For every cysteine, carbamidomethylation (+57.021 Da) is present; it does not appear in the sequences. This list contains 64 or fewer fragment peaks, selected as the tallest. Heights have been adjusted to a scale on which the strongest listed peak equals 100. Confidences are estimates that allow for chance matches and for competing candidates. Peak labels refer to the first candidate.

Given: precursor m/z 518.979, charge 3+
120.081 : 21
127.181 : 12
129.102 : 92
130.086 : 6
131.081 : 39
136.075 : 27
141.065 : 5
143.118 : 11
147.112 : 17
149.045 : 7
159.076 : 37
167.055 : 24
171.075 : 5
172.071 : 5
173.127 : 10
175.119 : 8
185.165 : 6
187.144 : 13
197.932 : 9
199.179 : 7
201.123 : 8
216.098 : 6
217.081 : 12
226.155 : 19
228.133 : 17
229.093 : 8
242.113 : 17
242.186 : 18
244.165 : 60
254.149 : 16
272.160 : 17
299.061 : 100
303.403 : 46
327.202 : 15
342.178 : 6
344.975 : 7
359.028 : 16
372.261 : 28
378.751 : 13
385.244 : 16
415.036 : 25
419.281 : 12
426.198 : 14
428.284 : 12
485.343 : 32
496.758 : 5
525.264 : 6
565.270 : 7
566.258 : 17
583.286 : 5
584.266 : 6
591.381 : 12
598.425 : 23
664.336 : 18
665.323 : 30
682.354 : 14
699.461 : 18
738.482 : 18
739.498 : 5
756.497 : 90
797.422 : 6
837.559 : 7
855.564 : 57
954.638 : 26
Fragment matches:
129.102,y1-H2O
130.086,y1-NH3
131.081,a2
141.065,b2-H2O
147.112,y1
159.076,b2
172.071,int NG
216.098,int TN
226.155,y2-H2O
228.133,int GGL
229.093,int NGG
242.113,b3-H2O
242.186,int IK
244.165,y2
254.149,int GTI-H2O
272.160,int GTI
327.202,int GGLV
342.178,int NGGL
372.261,y3
378.751,y7^2
385.244,int GTII
419.281,y8-H2O^2
428.284,y8^2
485.343,y4
583.286,b7-H2O
584.266,b7-NH3
591.381,y12^2
598.425,y5
682.354,b8-H2O
738.482,y7-H2O
756.497,y7
837.559,y8-H2O
855.564,y8
954.638,y9
Likeliest peptide: GTTNGGLVVGTIIKPK [very high, 99%]
PTMs: none | Elemental formula: C69H123N19O21 | Cleavages seen: 10 of 15 | Neutral mass: 1553.915 Da | Order not shown by the fragments: G1-T2, T3-N4, G5-L7, G10-T11

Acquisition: The protein sample was treated with trypsin for digestion. Spectra were acquired by HCD fragmentation.